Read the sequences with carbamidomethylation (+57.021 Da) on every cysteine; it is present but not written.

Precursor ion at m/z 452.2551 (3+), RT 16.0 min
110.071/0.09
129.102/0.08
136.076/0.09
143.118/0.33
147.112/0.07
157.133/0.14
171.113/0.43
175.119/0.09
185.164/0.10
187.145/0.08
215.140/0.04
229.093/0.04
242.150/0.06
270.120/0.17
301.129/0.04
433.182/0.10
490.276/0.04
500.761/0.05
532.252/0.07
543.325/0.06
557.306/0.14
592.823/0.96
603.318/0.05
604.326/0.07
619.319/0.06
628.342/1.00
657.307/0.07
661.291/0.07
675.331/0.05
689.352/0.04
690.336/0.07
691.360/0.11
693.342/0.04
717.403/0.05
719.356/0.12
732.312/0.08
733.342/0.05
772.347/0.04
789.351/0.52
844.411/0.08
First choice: VAALRPQEESVR, probability 0.99
Mods: none; Explained intensity: 54%; Backbone bonds with an ion: 6 of 11; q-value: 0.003; Protein: alpha-1,2-Mannosidase (Man1c1, Q6NXK9); Residues: 124-135; Organism: Mus musculus; Precursor neutral mass: 1353.743 Da
Ion assignments:
110.071/0.09 ?
129.102/0.08 ?
136.076/0.09 ?
143.118/0.33 a2
147.112/0.07 ?
157.133/0.14 ?
171.113/0.43 b2
175.119/0.09 y1
185.164/0.10 ?
187.145/0.08 ?
215.140/0.04 ?
229.093/0.04 ?
242.150/0.06 b3
270.120/0.17 ?
301.129/0.04 ?
433.182/0.10 ?
490.276/0.04 ?
500.761/0.05 y8(2+)
532.252/0.07 ?
543.325/0.06 ?
557.306/0.14 y9(2+)
592.823/0.96 y10(2+)
603.318/0.05 ?
604.326/0.07 ?
619.319/0.06 ?
628.342/1.00 y11(2+)
657.307/0.07 ?
661.291/0.07 ?
675.331/0.05 ?
689.352/0.04 ?
690.336/0.07 ?
691.360/0.11 ?
693.342/0.04 ?
717.403/0.05 ?
719.356/0.12 ?
732.312/0.08 ?
733.342/0.05 ?
772.347/0.04 ?
789.351/0.52 ?
844.411/0.08 y7

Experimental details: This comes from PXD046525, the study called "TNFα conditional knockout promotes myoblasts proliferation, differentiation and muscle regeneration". Sample species: Mus musculus. Sample details: material: primary myoblasts; genotype: floxed control (Tnf flox); time: 2 days differentiation; extract: cytoplasmic protein fraction. Proteins were proteolysed with trypsin. Mass spectrometer: Orbitrap Exploris 480. Fragmentation method: HCD.